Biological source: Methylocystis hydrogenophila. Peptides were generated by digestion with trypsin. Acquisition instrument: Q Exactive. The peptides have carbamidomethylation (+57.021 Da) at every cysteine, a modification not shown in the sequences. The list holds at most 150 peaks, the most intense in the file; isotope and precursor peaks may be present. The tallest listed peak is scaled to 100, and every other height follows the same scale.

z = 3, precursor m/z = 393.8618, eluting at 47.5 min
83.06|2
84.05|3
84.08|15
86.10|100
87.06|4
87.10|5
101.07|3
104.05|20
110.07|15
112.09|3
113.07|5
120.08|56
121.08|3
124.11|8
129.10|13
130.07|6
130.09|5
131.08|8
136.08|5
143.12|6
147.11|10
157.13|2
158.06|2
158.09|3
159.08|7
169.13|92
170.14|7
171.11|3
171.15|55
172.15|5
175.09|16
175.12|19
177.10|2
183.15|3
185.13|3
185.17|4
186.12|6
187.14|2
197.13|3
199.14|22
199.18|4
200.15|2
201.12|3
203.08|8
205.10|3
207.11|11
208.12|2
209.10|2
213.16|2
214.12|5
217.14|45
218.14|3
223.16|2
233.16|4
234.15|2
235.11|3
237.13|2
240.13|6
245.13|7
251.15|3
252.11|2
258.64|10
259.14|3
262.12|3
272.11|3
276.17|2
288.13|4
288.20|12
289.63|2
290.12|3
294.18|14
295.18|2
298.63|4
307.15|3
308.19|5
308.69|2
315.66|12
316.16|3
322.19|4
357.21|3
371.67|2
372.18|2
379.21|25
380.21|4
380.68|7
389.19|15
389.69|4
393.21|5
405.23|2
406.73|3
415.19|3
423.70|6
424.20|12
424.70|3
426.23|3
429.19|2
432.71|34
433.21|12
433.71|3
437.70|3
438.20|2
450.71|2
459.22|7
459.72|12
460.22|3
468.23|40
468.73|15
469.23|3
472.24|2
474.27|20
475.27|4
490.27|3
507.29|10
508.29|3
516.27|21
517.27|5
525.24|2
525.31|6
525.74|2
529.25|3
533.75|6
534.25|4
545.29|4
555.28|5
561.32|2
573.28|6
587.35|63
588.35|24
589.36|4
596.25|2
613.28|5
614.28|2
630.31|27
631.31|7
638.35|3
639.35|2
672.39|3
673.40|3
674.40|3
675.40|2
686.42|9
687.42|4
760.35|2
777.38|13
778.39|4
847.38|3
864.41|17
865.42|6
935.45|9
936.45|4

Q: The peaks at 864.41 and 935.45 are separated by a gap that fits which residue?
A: The distance between the peaks is 71.04, which fits the residue mass of alanine (A), 71.04.

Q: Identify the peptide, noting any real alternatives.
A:
#1 LMASFNHGFR [confident]

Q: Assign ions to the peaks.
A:
86.10	L/I immonium
87.06	N immonium
87.10	L/I immonium isotope
104.05	M immonium
110.07	H immonium
112.09	R-NH3 immonium
120.08	F immonium
121.08	F immonium isotope
131.08	internal AS-CO
158.09	y1-NH3
159.08	internal AS
175.09	internal MA-CO
175.12	y1
177.10	internal GF-CO
203.08	internal MA
205.10	internal GF
207.11	internal SF-CO
208.12	internal SF-CO isotope
217.14	a2
218.14	a2 isotope
235.11	internal SF
245.13	b2
252.11	internal NH
258.64	y4 2+
259.14	y4 2+ isotope
262.12	internal FN
272.11	internal MAS-H2O
290.12	internal MAS
307.15	y5-NH3 2+
315.66	y5 2+
316.16	y5 2+ isotope
322.19	y2
379.21	y3
380.21	y3 isotope
380.68	y6-NH3 2+
389.19	y6 2+
389.69	y6 2+ isotope
423.70	y7-H2O 2+
424.20	y7-NH3 2+
424.70	y7-NH3 2+ isotope
432.71	y7 2+
433.21	y7 2+ isotope
433.71	y7 2+ 2nd isotope
459.22	y8-H2O 2+
459.72	y8-NH3 2+
460.22	y8-NH3 2+ isotope
468.23	y8 2+
468.73	y8 2+ isotope
469.23	y8 2+ 2nd isotope
516.27	y4
517.27	y4 isotope
525.24	y9-NH3 2+
525.74	y9-NH3 2+ isotope
533.75	y9 2+
534.25	y9 2+ isotope
613.28	y5-NH3
630.31	y5
631.31	y5 isotope
760.35	y6-NH3
777.38	y6
778.39	y6 isotope
847.38	y7-NH3
864.41	y7
865.42	y7 isotope
935.45	y8
936.45	y8 isotope

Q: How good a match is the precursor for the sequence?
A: Error in ppm: -1.6 (calculated m/z 393.8624).

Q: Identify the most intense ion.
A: The ion at m/z 86.10 is L/I immonium, corresponding to the immonium ion of leucine or isoleucine.